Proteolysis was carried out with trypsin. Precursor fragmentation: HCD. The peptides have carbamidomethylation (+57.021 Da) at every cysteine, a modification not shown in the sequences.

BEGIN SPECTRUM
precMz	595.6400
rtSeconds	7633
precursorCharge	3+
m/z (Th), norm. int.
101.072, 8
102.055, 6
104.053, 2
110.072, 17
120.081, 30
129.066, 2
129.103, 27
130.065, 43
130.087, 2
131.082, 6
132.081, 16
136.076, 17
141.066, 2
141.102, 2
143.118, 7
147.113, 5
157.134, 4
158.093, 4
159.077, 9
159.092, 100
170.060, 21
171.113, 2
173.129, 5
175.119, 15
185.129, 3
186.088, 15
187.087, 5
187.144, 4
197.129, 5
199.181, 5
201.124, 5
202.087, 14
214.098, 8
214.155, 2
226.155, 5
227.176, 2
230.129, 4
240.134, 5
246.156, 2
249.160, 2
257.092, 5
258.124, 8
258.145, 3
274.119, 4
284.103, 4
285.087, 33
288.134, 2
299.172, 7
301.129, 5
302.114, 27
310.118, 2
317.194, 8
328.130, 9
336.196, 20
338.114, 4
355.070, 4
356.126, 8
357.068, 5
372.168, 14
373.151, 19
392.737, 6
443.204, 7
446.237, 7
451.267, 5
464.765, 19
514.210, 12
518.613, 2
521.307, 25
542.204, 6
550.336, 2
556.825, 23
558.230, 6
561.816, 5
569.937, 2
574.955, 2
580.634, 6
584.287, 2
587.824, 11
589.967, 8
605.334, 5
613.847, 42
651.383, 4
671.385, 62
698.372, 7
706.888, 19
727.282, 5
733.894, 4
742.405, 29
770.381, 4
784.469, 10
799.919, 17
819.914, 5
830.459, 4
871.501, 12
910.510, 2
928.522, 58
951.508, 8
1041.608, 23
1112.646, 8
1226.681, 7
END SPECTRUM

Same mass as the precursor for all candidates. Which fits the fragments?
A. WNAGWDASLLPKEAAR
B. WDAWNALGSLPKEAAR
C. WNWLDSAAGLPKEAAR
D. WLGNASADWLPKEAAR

B, i.e. WDAWNALGSLPKEAAR. Counting the matched b and y ions gives 12 for A, 23 for B, 11 for C and 10 for D.

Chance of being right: 0.99
Interpreted peaks: 159.092 (W immonium), 671.385 (y(6)), 928.522 (y(9)), 613.847 (y(12) 2+), 742.405 (y(14) 2+), 302.114 (b(2)), 521.307 (y(10) 2+), 1041.608 (y(10)), 556.825 (y(11) 2+), 336.196 (y(6) 2+), 464.765 (y(9) 2+), 706.888 (y(13) 2+), 373.151 (b(3)), 799.919 (y(15) 2+), 175.119 (y(1)), 186.088 (internal NA), 372.168 (internal AWN), 871.501 (y(8)), 784.469 (y(7)), 1112.646 (y(11)), 589.967 (prec-NH3 3+), 258.124 (internal AW), 317.194 (y(3)), 299.172 (internal NAL), 446.237 (y(4)), 443.204 (internal AWNA), 1226.681 (y(12)), 143.118 (internal LG-CO), 698.372 (y(13)-NH3 2+), 102.055 (E immonium), 392.737 (y(7) 2+), 173.129 (internal SL-CO), 240.134 (internal KE-H2O), 605.334 (y(12)-NH3 2+), 201.124 (internal SL), 301.129 (internal WN), 727.282 (b(6)-NH3), 226.155 (internal PK), 733.894 (y(14)-NH3 2+), 770.381 (b(14) 2+), 284.103 (b(2)-H2O), 230.129 (internal AW-CO), 157.134 (internal AL-CO), 158.093 (y(1)-NH3), 274.119 (a(2)), 185.129 (internal AL), 258.145 (internal KE), 910.510 (y(9)-H2O), 246.156 (y(2)), 171.113 (internal LG)